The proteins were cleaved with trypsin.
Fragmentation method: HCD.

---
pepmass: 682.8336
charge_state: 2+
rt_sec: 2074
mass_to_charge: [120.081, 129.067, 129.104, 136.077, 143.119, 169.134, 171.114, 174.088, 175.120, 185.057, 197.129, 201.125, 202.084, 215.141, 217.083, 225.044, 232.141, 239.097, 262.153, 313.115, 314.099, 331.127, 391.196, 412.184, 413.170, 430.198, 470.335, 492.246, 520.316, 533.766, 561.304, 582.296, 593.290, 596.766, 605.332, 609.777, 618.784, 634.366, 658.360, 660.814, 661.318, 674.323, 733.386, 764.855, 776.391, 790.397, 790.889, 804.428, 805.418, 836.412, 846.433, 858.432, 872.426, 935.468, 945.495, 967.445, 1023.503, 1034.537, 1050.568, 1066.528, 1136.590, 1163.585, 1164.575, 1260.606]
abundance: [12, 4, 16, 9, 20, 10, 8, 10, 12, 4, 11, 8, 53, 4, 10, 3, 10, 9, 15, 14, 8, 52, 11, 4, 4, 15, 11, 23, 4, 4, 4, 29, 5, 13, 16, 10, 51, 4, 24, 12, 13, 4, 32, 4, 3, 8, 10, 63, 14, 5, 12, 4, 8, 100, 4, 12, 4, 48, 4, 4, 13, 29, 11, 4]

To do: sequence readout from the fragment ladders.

The neutral mass of the precursor (m/z 682.8336, 2+) is 1363.653 Da.

Starting from water plus a proton (19.018), the y series reads from the C-terminus:
y1 175.120: +156.102 = R
y2 262.153: +87.033 = S
y3 391.196: +129.043 = E
y4 492.246: +101.050 = T
y5 605.332: +113.086 = L/I
y6 733.386: +128.054 = Q
y7 804.428: +71.042 = A
y8 935.468: +131.040 = M
y9 1034.537: +99.069 = V
y10 1163.585: +129.048 = E
From the final y ion to the whole peptide (MH+): 201.07 = perhaps N + S (order unknown)

Series: b; read from: N-terminus; start: a proton (1.007):
b2 202.084: +201.077 = perhaps N + S (order unknown)
b3 331.127: +129.043 = E
b4 430.198: +99.071 = V

That gives [gap 201.077]EVMAQLTESR; these steps do not settle the rest. Read L as L or I.

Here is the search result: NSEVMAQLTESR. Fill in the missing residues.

201.077: NS, 201.075 by calculation
The peptide's calculated mass is 1363.640 Da.

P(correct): 99%
Fragment annotation: 174.088 a2, 175.120 y1, 185.057 b2-NH3, 197.129 internal-LT-H2O, 202.084 b2, 215.141 internal-LT, 217.083 internal-SE, 262.153 y2, 313.115 b3-H2O, 314.099 b3-NH3, 331.127 b3, 391.196 y3, 412.184 b4-H2O, 413.170 b4-NH3, 430.198 b4, 492.246 y4, 582.296 y10++, 605.332 y5, 674.323 precursor-NH3++, 733.386 y6, 804.428 y7, 935.468 y8, 1034.537 y9, 1163.585 y10